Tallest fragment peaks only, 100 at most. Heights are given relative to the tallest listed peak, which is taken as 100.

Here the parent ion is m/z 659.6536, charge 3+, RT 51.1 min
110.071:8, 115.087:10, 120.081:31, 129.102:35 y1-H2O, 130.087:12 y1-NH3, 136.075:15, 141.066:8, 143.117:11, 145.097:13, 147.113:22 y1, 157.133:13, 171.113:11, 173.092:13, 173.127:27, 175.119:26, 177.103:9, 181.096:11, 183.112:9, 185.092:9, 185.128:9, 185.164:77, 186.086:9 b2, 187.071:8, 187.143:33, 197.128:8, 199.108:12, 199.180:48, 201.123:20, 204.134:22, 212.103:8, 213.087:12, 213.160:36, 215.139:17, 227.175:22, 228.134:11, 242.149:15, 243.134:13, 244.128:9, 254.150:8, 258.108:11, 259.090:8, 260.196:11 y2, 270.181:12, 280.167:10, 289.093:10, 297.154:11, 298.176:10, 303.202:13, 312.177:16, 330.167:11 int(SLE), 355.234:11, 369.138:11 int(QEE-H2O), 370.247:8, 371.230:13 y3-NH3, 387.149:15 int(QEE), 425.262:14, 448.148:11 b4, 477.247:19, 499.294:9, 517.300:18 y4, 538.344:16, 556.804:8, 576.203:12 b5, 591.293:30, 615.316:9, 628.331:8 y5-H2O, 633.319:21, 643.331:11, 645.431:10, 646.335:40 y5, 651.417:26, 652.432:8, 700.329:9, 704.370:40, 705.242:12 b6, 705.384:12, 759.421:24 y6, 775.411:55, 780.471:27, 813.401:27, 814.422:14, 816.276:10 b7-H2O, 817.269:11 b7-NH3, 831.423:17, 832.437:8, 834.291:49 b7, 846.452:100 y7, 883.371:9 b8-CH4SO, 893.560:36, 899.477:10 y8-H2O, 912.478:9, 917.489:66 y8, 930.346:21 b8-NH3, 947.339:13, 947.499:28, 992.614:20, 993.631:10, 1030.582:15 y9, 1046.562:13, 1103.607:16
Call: NADM[+15.9949]QEELIASLEEQLK (very strong)
Mods: oxidation on M4
Monoisotopic mass: 1975.9408 Da
Mass error: -0.9 ppm
Share of listed intensity explained: 31%
Bond coverage: 13 of 16
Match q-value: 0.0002
Protein's organism: Homo sapiens
Residues the ladder does not order: N1-A2, D3-M4, E14-Q15

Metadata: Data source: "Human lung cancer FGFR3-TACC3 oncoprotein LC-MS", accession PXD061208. The material is from Homo sapiens. The sample: strain: A549; material: cell lysate immunoprecipitate; genotype: FGFR3 overexpression; extract: anti-FLAG immunoprecipitation. The enzyme used for digestion was trypsin. Acquisition: HCD on Orbitrap Exploris 480.